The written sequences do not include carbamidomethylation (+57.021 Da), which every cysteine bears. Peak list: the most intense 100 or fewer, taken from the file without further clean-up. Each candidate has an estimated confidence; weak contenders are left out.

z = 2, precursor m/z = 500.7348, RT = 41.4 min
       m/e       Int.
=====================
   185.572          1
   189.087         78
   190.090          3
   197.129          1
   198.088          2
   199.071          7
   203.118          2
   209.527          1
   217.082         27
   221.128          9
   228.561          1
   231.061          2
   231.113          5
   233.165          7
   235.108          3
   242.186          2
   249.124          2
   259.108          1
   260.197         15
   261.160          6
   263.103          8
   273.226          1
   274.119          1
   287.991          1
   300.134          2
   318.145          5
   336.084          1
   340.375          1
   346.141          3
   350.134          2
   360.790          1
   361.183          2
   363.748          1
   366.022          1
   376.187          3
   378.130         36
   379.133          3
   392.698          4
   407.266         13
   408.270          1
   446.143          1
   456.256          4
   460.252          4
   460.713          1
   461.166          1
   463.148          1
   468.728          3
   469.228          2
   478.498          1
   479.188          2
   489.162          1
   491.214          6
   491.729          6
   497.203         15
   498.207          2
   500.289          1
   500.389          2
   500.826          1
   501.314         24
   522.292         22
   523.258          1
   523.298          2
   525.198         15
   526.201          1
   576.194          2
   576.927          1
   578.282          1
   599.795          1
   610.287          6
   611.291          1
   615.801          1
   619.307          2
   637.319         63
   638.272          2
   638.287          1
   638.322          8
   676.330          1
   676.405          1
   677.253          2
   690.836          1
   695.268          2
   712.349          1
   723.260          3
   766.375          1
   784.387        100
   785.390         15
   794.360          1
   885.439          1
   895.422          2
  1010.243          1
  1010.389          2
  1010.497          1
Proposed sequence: DTFDDFIK
Conf.: 99%
Modifications: none
Chemical formula: C46H65N9O16
Theoretical neutral mass: 999.4549 Da
Mass error: +0.1 ppm
Share of listed intensity explained: 79%
Cleavages seen: 6 of 7
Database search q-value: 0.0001
Source protein: Protein disulfide-isomerase (CTHT_0067360, G0SGS2)
Protein positions: 29-36
Residues the ladder does not order: I7-K8
Identified fragments:
m/z 189.09: a(2)
m/z 190.09: a(2) M+1
m/z 199.07: b(2)-H2O
m/z 217.08: b(2)
m/z 221.13: TF-CO internal
m/z 231.06: DD internal
m/z 231.11: TF-H2O internal
m/z 233.17: FI-CO internal
m/z 235.11: FD-CO internal
m/z 242.19: y(2)-H2O
m/z 249.12: TF internal
m/z 260.20: y(2)
m/z 261.16: FI internal
m/z 263.10: FD internal
m/z 346.14: b(3)-H2O
m/z 376.19: DFI internal
m/z 378.13: FDD internal
m/z 379.13: FDD internal M+1
m/z 392.70: y(6)++
m/z 407.27: y(3)
m/z 408.27: y(3) M+1
m/z 461.17: b(4)-H2O
m/z 491.21: DDFI internal
m/z 491.73: p-H2O++
m/z 522.29: y(4)
m/z 523.30: y(4) M+1
m/z 525.20: FDDF internal
m/z 526.20: FDDF internal M+1
m/z 576.19: b(5)-H2O
m/z 619.31: y(5)-H2O
m/z 637.32: y(5)
m/z 638.32: y(5) M+1
m/z 723.26: b(6)-H2O
m/z 766.38: y(6)-H2O
m/z 784.39: y(6)
m/z 785.39: y(6) M+1
m/z 885.44: y(7)

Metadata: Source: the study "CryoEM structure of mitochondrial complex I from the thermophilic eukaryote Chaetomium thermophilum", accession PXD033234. The sample comes from Thermochaetoides thermophila. The sample: material: purified mitochondrial complex I. Peptides were produced with trypsin as the protease. Instrument: Orbitrap Fusion Lumos (fragmentation by HCD).